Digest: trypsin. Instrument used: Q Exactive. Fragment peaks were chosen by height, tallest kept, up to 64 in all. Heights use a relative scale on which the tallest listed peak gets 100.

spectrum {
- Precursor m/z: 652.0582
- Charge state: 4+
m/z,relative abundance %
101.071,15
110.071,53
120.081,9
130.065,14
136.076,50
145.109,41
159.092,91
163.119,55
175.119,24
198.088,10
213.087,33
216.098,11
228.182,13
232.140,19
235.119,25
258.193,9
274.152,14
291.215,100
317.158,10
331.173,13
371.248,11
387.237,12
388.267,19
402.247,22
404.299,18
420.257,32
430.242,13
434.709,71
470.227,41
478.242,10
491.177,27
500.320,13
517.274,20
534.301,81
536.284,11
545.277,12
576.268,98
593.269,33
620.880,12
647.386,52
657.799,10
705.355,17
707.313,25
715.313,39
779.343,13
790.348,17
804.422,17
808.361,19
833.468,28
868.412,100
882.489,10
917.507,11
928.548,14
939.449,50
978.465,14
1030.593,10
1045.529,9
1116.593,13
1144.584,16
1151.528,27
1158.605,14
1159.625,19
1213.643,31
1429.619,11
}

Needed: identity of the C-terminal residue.
Lysine, symbol K.

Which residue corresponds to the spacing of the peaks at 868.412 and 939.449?
The gap comes to 71.037. The residue that fits is alanine (A), residue mass 71.037.

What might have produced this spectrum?
1. (itraq4)-RYTMGDAPDYDQSQWLNEK(itraq4) [high, 99%]

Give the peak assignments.
101.071  imm(Q)
136.076  imm(Y)
145.109  intact tag
159.092  imm(W)
198.088  internal QS-H2O
213.087  internal PD
216.098  internal QS
291.215  y1+
402.247  y2-H2O+
420.257  y2+
434.709  b6++
470.227  b7++
491.177  internal PDYD
517.274  y3-NH3+
534.301  y3+
576.268  b9++
647.386  y4+
657.799  b10++
715.313  b11++
779.343  b12++
833.468  y5+
868.412  b6+
939.449  b7+
1151.528  b9+
1158.605  y8-H2O+
1429.619  b11+

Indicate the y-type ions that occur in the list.
y1, y2, y3, y4 and y5.